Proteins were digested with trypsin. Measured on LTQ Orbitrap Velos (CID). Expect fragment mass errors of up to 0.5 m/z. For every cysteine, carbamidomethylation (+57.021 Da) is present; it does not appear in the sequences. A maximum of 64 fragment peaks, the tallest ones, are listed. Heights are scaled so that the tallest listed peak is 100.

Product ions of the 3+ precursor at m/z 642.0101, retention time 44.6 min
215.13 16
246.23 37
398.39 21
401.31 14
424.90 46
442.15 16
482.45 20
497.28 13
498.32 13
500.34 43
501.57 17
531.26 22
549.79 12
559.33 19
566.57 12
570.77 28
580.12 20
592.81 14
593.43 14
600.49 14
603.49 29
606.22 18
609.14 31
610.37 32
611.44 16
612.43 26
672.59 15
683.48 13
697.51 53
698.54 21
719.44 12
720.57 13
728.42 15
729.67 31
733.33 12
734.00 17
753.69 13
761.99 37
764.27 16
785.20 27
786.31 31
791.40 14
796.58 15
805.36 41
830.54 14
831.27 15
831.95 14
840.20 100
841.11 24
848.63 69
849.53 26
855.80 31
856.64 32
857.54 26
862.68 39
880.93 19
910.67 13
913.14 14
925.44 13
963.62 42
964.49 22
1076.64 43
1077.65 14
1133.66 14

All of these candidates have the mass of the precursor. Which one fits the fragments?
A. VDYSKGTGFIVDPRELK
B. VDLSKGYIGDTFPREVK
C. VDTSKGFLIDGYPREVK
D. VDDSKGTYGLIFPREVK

C, VDTSKGFLIDGYPREVK. Matching b and y ions: 5 for A, 8 for B, 15 for C and 9 for D.

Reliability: 99%
Matched peaks:
215.13 b2+
246.23 y2+
424.90 b8++
482.45 y8++
609.14 y16+++
697.51 y12++ or b13++
791.40 y6+
805.36 y14++
830.54 y7-H2O+ or b8-H2O+
840.20 b15++
848.63 y7+ or b8+
855.80 y15++
913.14 y16++
963.62 y8+
964.49 y8+ M+1
1076.64 y9+ or b10+
1133.66 b11+